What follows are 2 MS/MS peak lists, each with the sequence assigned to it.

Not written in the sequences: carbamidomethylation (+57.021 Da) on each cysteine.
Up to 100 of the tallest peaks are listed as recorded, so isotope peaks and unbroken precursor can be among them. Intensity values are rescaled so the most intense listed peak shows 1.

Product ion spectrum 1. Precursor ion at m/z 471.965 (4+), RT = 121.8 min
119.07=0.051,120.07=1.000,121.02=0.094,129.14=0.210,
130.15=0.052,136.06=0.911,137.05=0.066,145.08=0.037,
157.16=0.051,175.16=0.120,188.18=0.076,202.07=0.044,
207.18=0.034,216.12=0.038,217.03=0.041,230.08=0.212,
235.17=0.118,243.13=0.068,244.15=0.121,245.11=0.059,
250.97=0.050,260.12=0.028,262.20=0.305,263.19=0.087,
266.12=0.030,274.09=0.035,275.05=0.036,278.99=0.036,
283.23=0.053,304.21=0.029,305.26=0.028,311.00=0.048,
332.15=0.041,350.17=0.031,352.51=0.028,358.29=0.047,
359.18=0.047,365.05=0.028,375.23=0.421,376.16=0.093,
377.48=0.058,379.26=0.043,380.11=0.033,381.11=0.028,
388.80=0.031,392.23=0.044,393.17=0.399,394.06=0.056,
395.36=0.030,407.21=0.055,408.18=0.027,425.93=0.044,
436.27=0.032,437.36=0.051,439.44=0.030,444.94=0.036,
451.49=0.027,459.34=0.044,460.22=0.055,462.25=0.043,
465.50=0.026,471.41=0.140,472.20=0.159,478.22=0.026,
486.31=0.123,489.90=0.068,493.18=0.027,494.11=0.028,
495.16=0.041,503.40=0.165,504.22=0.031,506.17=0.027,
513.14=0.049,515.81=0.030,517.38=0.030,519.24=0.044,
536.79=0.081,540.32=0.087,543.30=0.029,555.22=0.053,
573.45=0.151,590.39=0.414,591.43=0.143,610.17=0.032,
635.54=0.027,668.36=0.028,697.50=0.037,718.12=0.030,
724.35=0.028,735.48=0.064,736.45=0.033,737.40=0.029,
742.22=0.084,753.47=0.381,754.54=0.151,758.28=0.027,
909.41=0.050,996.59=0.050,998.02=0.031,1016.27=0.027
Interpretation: NDYFSDFSGVYSQISR
ID confidence: 99%
Other candidates: n/a
Explained intensity: 58%
Precursor neutral mass: 1883.831 Da
Marked peaks:
* 120.07 = imm F
* 136.06 = imm Y
* 375.23 = y3
* 590.39 = y5
* 393.17 = b3
* 753.47 = y6
* 262.20 = y2
* 230.08 = b2
* 503.40 = y4
* 754.54 = y6 M+1
* 591.43 = y5 M+1
* 486.31 = y4-17
* 244.15 = y2-18
* 175.16 = y1
* 540.32 = b4
* 742.22 = b6
* 394.06 = b3 M+1
* 157.16 = y1-18
* 996.59 = y9
* 358.29 = y3-17
* 504.22 = y4 M+1

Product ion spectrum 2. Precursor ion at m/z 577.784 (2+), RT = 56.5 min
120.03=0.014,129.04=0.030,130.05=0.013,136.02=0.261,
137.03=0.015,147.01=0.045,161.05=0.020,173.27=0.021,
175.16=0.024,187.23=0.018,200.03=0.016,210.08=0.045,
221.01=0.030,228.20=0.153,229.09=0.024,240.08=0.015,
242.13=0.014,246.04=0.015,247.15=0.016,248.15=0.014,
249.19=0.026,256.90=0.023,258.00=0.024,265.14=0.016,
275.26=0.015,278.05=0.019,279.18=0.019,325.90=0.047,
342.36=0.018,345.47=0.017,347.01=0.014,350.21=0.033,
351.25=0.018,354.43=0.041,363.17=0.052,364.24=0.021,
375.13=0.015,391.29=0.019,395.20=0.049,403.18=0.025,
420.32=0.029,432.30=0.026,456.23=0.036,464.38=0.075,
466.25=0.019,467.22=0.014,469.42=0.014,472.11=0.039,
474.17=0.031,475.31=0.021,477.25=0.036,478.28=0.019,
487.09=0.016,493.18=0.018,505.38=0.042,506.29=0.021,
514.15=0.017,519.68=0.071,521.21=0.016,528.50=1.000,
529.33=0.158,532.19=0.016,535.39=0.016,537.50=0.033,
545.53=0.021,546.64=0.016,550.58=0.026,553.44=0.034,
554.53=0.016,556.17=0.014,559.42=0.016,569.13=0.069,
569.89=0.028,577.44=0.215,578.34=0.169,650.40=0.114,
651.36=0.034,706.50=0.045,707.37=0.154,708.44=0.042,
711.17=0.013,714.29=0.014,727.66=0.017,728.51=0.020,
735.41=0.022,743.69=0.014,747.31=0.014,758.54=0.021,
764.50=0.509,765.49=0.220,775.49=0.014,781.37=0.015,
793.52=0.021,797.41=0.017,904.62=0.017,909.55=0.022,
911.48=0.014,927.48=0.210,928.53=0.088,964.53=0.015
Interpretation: MMKGGMAGLMK
ID confidence: 85%
Other candidates: n/a
Explained intensity: 21%
Precursor neutral mass: 1153.553 Da
Marked peaks:
* 764.50 = y8
* 765.49 = y8 M+1
* 707.37 = y7 or b7
* 650.40 = y6
* 363.17 = a3
* 505.38 = b5
* 651.36 = y6 M+1
* 420.32 = a4

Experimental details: The peptides result from digestion with trypsin. Precursors were fragmented using HCD; instrument: Orbitrap Fusion. Fragment m/z values are accurate only to about 0.5.